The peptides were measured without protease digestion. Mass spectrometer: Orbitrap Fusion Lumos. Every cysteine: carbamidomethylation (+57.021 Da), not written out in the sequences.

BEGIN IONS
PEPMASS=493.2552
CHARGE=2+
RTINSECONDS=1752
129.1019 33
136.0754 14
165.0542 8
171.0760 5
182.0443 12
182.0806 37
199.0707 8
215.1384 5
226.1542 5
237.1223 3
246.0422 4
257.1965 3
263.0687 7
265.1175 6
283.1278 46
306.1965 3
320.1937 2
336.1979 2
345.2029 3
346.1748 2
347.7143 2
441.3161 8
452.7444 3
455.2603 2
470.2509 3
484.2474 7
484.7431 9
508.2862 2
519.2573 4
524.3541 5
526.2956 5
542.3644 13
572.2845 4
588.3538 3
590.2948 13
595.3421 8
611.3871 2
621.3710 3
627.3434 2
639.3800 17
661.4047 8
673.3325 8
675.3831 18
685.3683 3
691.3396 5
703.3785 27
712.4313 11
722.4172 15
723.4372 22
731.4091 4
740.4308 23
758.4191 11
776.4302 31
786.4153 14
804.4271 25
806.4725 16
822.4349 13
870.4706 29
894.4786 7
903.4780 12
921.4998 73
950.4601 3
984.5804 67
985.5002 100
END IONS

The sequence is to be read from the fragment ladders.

The precursor has m/z 493.2552 and charge 2+, which gives a neutral mass of 984.496 Da.

y ions read from the C-terminal end; the starting point is water plus a proton (19.018):
y1 182.0806: +163.0628 = Y
y2 283.1278: +101.0472 = T
y 595.3421: +312.2143 = tentatively R + R
y 723.4372: +128.0951 = K
y 870.4706: +147.0334 = M(+15.99)
Gap from the last y ion to MH+: 115.03 = D

b series, read from the N-terminus, beginning at a proton (1.007):
b2 263.0687: +262.0614 = a gap (could be D + M(+15.99), or M + M, in either order)
b4 519.2573: +256.1886 = tentatively K + K
b5 590.2948: +71.0375 = A
b6 703.3785: +113.0837 = L/I
b7 804.4271: +101.0486 = T
End of the b ladder to MH+ - H2O: 163.07 = Y

Given the precursor mass, the b ion at 519.2573 and the y ion at 595.3421 break bonds that are 128.09 apart: K

The matching sequence is DM[Oxidation]KKAITY, which has a calculated mass of 984.495 Da. Caveat: nothing in these steps tells L from I.

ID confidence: confident
Peaks accounted for: imm. Y (136.0754), y1 (182.0806), b2-CH4SO (199.0707), b2 (263.0687), y2-H2O (265.1175), y2 (283.1278), internal-KKAI (441.3161), b4-CH4SO (455.2603), parent-H2O++ (484.2474), parent-NH3++ (484.7431), b4 (519.2573), b5-CH4SO (526.2956), b5-H2O (572.2845), b5 (590.2948), y5 (595.3421), b6-CH4SO (639.3800), a6 (675.3831), b6-H2O (685.3683), b6 (703.3785), y6 (723.4372), b7-CH4SO (740.4308), a7 (776.4302), b7-H2O (786.4153), b7 (804.4271), y7-CH4SO (806.4725), y7 (870.4706), parent (985.5002)